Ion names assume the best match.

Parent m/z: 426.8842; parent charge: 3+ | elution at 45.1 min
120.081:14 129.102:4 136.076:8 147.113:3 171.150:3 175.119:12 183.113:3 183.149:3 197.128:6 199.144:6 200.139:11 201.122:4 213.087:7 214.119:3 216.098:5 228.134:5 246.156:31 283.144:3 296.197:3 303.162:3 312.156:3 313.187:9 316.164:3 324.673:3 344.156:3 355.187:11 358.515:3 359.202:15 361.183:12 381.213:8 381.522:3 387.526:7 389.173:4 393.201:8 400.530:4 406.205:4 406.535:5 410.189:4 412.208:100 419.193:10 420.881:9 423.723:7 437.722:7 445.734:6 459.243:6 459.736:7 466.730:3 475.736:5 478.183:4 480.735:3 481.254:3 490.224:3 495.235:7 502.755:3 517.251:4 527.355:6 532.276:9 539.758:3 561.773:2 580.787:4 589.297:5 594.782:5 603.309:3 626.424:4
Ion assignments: none
Proposed sequence: no peptide assigned

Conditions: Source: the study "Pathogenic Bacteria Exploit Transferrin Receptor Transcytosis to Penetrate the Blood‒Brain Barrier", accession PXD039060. The biological material was derived from Homo sapiens. The digest was prepared with trypsin. The peptide ions were fragmented by HCD; the mass spectrometer was Q Exactive HF.